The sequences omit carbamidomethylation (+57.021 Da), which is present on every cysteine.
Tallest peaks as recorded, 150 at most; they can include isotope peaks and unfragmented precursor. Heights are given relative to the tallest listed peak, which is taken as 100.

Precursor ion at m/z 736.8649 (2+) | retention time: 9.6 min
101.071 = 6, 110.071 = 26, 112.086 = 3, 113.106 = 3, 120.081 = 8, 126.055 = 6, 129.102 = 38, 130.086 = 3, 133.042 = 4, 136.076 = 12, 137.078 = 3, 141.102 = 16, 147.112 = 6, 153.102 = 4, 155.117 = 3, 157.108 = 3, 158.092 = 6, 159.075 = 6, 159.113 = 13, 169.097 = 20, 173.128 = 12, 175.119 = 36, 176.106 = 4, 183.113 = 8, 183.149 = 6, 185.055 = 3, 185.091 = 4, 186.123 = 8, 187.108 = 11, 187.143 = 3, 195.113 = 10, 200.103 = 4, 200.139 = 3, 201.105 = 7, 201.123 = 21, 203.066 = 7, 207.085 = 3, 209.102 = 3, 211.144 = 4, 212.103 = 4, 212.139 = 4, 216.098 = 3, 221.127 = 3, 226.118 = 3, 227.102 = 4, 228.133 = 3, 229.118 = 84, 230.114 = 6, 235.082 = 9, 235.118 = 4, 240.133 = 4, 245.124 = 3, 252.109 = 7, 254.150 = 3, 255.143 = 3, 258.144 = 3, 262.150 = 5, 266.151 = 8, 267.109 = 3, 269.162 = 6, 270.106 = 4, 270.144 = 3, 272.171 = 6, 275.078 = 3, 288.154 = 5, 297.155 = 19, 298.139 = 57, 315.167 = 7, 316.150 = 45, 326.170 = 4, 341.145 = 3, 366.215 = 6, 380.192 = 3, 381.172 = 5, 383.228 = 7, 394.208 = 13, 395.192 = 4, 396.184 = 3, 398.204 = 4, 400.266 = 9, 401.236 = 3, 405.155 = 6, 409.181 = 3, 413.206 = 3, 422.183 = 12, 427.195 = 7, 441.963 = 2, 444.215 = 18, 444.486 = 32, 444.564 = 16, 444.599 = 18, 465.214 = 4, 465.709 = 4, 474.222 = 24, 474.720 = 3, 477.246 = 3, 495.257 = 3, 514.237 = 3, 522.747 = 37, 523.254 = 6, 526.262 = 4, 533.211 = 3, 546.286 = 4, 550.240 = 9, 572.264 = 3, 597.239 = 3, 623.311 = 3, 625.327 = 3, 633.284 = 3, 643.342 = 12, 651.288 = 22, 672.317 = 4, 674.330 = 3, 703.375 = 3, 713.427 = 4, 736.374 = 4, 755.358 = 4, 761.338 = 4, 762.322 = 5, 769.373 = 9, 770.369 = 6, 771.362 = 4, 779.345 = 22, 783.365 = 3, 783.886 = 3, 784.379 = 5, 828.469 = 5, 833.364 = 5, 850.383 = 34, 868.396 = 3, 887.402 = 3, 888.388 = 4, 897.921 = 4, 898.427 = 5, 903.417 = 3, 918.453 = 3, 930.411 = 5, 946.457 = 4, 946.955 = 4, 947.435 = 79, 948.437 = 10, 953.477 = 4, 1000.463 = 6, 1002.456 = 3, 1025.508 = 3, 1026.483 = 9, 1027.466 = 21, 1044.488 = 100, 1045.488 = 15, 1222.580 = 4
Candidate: LDSLPPAQTQCSR - secure
Chemical formula: C60H101N19O22S | Theoretical neutral mass: 1471.7089 Da | Matched intensity: 61% | Residues the ladder does not order: L1-D2
Assigned peaks: 1044.488 y9, 229.118 b2, 947.435 y8, 298.139 b3-H2O, 316.150 b3, 522.747 y9++, 175.119 y1, 850.383 y7, 474.222 y8++, 651.288 y5, 779.345 y6, 1027.466 y9-NH3, 201.123 a2, 169.097 internal PA, 297.155 internal PAQ, 141.102 internal PA-CO, 1045.488 y9 M+1, 394.208 internal PPAQ, 422.183 y3, 948.437 y8 M+1, 195.113 internal PP, 1026.483 y9-H2O, 550.240 y4, 266.151 internal PPA, 203.066 internal DS, 183.149 internal LP-CO, 405.155 y3-NH3, 523.254 y9++ M+1, 101.071 Q immonium, 158.092 y1-NH3, 230.114 internal QT, 762.322 y6-NH3, 262.150 y2, 930.411 y8-NH3, 833.364 y7-NH3, 381.172 y6-H2O++, 288.154 a3, 133.042 C(cam) immonium, 526.262 internal PAQTQ, 465.709 y8-NH3++, 398.204 internal PAQT, 465.214 y8-H2O++, 212.103 internal QT-H2O, 761.338 y6-H2O, 211.144 internal LP, 200.103 internal AQ, 157.108 y1-H2O, 533.211 y4-NH3, 413.206 internal DSLP, 495.257 internal PPAQT, 245.124 y2-NH3, 623.311 internal PPAQTQ, 474.720 y8++ M+1, 514.237 y9-NH3++, 112.086 R-NH3 immonium, 185.055 internal DS-H2O

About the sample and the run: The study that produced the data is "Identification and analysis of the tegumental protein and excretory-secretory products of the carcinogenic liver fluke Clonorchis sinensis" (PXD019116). Organisms in this study: Rattus norvegicus and Clonorchis sinensis. Proteome characterisation of adult Clonorchis sinensis liver flukes, a carcinogenic parasite, to find excretory-secretory products, tegument proteins and outer surface proteins. Three fractions were each analysed once: 6-h culture supernatant, sequentially extracted tegument, and surface-biotinylated proteins purified by streptavidin. The sample: time: adult stage. enzyme=trypsin. MS instrument: LTQ Orbitrap Elite.